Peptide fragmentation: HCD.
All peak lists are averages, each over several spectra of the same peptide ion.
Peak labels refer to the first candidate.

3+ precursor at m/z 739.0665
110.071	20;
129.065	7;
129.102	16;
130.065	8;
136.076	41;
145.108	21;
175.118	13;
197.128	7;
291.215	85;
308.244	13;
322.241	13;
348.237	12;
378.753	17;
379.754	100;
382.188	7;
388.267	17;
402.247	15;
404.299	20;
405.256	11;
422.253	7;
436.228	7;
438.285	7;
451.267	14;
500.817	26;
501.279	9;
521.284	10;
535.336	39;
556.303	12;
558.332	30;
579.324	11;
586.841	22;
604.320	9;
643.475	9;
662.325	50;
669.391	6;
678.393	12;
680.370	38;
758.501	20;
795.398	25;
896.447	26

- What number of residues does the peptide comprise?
  It has 16 residues.

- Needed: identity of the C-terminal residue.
  R = arginine.

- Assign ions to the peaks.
  175.118 y1, 451.267 y3, 579.324 y4, 680.370 y5, 795.398 y6, 896.447 y7, 643.475 b3, 322.241 b3²⁺, 758.501 b4, 379.754 b4²⁺, 500.817 b6²⁺, 558.332 b7²⁺, 586.841 b8²⁺, 136.076 Y immonium, 145.108 cleaved tag

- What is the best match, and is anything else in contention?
  (itraq4)-K(itraq4)LIDLEDGFTDTQYIR
How sure: 99%

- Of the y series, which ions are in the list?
  y1, y3, y4, y5, y6 and y7.